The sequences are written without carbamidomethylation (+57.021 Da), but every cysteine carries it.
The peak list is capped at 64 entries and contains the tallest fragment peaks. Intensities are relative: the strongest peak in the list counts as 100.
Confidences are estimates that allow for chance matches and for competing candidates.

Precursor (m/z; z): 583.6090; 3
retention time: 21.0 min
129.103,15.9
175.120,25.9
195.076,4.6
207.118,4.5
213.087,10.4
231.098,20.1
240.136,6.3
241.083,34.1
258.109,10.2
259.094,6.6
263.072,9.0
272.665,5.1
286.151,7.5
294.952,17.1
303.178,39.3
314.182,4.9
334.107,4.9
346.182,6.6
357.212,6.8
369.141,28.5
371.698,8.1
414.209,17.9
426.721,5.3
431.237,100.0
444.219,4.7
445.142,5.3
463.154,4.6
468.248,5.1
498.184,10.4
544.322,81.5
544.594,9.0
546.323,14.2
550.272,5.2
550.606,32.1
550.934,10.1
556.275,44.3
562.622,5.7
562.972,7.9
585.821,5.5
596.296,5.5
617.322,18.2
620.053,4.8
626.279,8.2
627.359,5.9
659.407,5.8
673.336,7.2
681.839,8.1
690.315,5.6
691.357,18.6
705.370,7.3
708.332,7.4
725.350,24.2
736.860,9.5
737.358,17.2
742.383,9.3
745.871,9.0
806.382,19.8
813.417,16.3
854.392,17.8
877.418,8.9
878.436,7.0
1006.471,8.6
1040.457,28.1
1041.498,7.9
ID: EEQEKVEADM(+15.99)IQQR [0.99]
Mods: oxidation on M10; From protein: Small ribosomal subunit protein uS5m (MRPS5, P82675); Residues: 163-176; Protein's organism: Homo sapiens; Stretches of unproven order: K5-V6
Marked peaks: 431.237: y3, 544.322: y4, 303.178: y2, 241.083: b2-H2O, 369.141: b3-H2O, 1040.457: b9-H2O, 175.120: y1, 725.350: b6-H2O, 231.098: a2, 806.382: y6, 691.357: y5, 617.322: y10^2, 414.209: y3-NH3, 854.392: b7-H2O, 737.358: y12-NH3^2, 498.184: b4-H2O, 258.109: internal-EQ, 736.860: y12-H2O^2, 742.383: y6-CH4SO, 263.072: internal-DM(+15.99), 745.871: y12^2, 877.418: y7, 1006.471: y8, 626.279: b5-H2O, 681.839: y11^2, 286.151: y2-NH3, 357.212: internal-EKV, 346.182: y5^2, 259.094: b2, 627.359: y5-CH4SO, 272.665: y4^2, 314.182: y5-CH4SO^2, 334.107: internal-ADM(+15.99), 463.154: internal-EADM(+15.99)

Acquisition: organism=Homo sapiens. Digestion enzyme: trypsin. MS/MS fragmentation: HCD.